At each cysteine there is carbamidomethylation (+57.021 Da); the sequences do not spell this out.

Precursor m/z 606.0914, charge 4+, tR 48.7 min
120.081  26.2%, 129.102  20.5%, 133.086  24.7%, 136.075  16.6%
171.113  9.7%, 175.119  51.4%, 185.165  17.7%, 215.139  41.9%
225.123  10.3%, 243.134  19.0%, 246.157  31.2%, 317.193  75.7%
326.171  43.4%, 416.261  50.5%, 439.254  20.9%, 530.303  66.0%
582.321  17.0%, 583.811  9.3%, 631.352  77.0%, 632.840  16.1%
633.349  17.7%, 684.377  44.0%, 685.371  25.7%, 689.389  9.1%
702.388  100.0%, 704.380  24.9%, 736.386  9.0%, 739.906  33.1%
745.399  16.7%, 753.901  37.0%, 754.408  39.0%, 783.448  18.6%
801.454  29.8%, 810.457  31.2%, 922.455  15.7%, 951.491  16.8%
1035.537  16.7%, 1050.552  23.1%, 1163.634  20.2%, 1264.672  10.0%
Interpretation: EITLKGFRNGSFGVLVATNVAAR via the M+1 peak
Est. probability: 0.90
Calculated monoisotopic mass: 2419.3336 Da
From protein: Nucleolar RNA helicase 2 (DDX21, Q9NR30)
Protein positions: 477-499
Organism: Homo sapiens
Observed mass: 2420.336 Da (M+1 peak)
Peaks accounted for: F immonium 120.081, internal VA 171.113, y1 175.119, a2 215.139, b2-H2O 225.123, b2 243.134, y2 246.157, y3 317.193, b3-H2O 326.171, y4 416.261, b4-H2O 439.254, y5 530.303, y6 631.352, y7-H2O 684.377, y7 702.388, b14-NH3++ 745.399, b14++ 753.901, b14++ M+1 754.408, y8-H2O 783.448, y8 801.454

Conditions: The sample was taken from Homo sapiens. The proteins underwent trypsin digestion. Fragmented using HCD.